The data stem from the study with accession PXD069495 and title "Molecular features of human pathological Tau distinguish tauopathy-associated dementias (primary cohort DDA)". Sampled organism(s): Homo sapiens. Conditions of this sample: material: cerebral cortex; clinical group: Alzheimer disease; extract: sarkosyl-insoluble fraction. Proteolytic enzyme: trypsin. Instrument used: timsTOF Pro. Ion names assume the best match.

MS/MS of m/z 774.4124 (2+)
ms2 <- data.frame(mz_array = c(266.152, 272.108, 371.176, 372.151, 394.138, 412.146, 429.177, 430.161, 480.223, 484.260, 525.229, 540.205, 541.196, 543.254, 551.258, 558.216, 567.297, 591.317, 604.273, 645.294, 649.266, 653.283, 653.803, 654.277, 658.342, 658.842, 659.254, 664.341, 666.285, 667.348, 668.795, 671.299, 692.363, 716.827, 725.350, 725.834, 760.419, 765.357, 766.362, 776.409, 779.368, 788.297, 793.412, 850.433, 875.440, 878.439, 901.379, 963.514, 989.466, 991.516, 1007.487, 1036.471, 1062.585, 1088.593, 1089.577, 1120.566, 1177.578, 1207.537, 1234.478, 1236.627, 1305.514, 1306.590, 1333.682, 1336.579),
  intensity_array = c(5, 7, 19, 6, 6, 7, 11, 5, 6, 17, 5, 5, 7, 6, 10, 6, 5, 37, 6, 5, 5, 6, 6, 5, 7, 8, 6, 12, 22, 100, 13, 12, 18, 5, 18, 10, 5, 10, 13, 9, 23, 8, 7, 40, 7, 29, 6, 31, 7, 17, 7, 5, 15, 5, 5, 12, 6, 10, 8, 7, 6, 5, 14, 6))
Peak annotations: 591.317 (y(5)), 692.363 (y(6)), 793.412 (y(7)), 850.433 (y(8)), 963.514 (y(9)), 1062.585 (y(10)), 1236.627 (y(11)), 1333.682 (y(12)), 667.348 (y(12)++), 658.342 (y(12)-H2O++), 658.842 (y(12)-NH3++), 567.297 (b(5)-H2O), 371.176 (int. PC[+71.0371]V), 484.260 (int. LPC[+71.0371]V)
Suggested sequence: TLPC[+71.0371]VLGTTPPSYK (very high)
PTMs: propionamide on C4 | Mass error: +2.4 ppm | Intensity explained: 42% | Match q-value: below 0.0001 | Observed mass: 1546.810 Da